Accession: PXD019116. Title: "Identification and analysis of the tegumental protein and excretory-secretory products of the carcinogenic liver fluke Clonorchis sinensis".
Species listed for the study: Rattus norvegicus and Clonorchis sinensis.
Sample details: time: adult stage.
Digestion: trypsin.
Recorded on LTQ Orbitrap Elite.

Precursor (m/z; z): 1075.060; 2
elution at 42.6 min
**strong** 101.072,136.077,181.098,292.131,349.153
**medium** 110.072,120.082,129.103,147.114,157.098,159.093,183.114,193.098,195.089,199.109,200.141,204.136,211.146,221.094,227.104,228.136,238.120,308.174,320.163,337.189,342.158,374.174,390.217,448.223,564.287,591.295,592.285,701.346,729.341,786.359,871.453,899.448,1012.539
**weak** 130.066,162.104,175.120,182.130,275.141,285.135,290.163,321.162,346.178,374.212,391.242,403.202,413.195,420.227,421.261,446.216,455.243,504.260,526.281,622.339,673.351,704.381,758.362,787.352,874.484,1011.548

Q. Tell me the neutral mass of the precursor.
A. Using (m/z − 1.00728) × 2, the mass is 2148.105 Da.

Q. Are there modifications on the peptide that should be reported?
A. No, none to report.

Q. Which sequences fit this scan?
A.
#1 VGYQVPEFAFHGLISNWGK [99%]

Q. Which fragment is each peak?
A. {"101.072": "imm Q", "110.072": "imm H", "120.082": "imm F", "129.103": "a2", "136.077": "imm Y", "147.114": "y1", "157.098": "b2", "159.093": "imm W", "204.136": "y2", "308.174": "internal-HGL", "320.163": "b3", "342.158": "internal-FHG", "349.153": "internal-GYQ", "374.174": "internal-PEF", "390.217": "y3", "413.195": "internal-AFHG", "420.227": "a4", "421.261": "internal-HGLI", "448.223": "b4", "455.243": "internal-FHGL", "504.260": "y4", "591.295": "y5", "592.285": "internal-PEFAF", "704.381": "y6", "729.341": "internal-PEFAFH", "871.453": "b16-H2O 2+", "874.484": "y8", "1011.548": "y9"}

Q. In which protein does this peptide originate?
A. Voltage-dependent anion channel protein 2 (CLF_100932, G7Y4K3, Clonorchis sinensis), residues 231 to 249 (shared; other genes: 1).